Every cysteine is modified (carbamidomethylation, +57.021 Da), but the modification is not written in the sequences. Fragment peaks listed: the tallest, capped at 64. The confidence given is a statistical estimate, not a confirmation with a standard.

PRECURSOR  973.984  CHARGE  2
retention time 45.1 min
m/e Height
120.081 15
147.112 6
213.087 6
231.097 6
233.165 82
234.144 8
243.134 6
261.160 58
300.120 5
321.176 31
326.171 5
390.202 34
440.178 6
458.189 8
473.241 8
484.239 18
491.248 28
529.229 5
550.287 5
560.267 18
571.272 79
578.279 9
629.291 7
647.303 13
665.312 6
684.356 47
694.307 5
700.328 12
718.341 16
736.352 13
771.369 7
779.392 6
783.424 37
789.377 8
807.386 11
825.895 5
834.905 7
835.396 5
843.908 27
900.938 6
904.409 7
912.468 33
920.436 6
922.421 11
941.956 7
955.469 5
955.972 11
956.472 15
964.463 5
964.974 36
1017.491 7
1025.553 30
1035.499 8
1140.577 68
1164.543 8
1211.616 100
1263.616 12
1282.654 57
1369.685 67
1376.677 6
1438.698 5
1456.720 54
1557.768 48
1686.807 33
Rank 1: FIETSSAADLEVISYSSK
How sure: high
Share of listed intensity explained: 90% | Order taken from the database: F1-I2
What each peak is: y1 (147.112) | y2 (234.144) | y3 (321.176) | y4 (484.239) | y5 (571.272) | y6 (684.356) | y7 (783.424) | y8 (912.468) | y9 (1025.553) | y10 (1140.577) | y11 (1211.616) | y12 (1282.654) | y13 (1369.685) | y14 (1456.720) | y15 (1557.768) | y15^2+ (779.392) | y16 (1686.807) | y16^2+ (843.908) | b2 (261.160) | b3 (390.202) | b4 (491.248) | b5 (578.279) | b6 (665.312) | b7 (736.352) | b8 (807.386) | b9 (922.421) | b10 (1035.499) | b11 (1164.543) | b12 (1263.616) | y14-H2O (1438.698) | y16-H2O^2+ (834.905) | y16-NH3^2+ (835.396) | b4-H2O (473.241) | b5-H2O (560.267) | b6-H2O (647.303) | b7-H2O (718.341) | b8-H2O (789.377) | b9-H2O (904.409) | b10-H2O (1017.491) | a2 (233.165) | a5 (550.287) | precursor-H2O^2+ (964.974) | ET-H2O internal (213.087) | ET internal (231.097) | IE internal (243.134) | imm. F (120.081)

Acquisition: Experimental condition: run type: standard. The data were collected using HCD fragmentation. Sample: chemically synthesised peptides.